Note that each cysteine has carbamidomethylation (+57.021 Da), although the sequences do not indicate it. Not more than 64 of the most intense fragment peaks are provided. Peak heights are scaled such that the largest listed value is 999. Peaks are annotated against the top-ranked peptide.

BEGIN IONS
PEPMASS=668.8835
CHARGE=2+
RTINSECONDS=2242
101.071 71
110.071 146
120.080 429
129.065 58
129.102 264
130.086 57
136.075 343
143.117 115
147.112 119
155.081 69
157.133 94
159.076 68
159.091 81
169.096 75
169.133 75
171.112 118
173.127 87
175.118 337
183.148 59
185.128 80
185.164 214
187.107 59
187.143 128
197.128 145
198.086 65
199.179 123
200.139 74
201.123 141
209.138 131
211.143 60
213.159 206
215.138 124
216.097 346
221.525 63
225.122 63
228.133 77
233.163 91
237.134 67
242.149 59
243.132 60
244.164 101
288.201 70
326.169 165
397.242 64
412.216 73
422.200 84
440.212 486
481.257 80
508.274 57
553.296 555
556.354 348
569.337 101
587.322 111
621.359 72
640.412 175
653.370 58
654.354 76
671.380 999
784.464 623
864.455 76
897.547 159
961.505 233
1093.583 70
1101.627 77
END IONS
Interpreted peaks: 671.38 (y_6) | 784.46 (y_7) | 553.30 (b_5) | 440.21 (b_4) | 556.35 (y_5) | 216.10 (internal-TN) | 129.10 (y_1-H2O) | 326.17 (b_3) | 897.55 (y_8) | 197.13 (a_2) | 187.14 (internal-IT-CO) | 215.14 (internal-IT) | 147.11 (y_1) | 244.16 (y_2) | 422.20 (b_4-H2O) | 228.13 (internal-NL) | 654.35 (y_6-NH3) | 200.14 (internal-NL-CO) | 412.22 (a_4) | 101.07 (Imm-Q) | 198.09 (internal-TN-H2O) | 225.12 (b_2) | 653.37 (y_6-H2O) | 130.09 (y_1-NH3)
Matches:
- (pyro)-QITNLIDGVRPK - strong
Modifications: cyclisation to pyroglutamate on the N-terminus | Molecular formula: C59H101N17O18 | Mass error: +1.0 ppm | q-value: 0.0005 | Order taken from the database: Q1-I2, G8-R10

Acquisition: Sample details: organism: Homo sapiens; material: ancient dental calculus; protein fraction: insoluble (GuHCl). Digested with trypsin.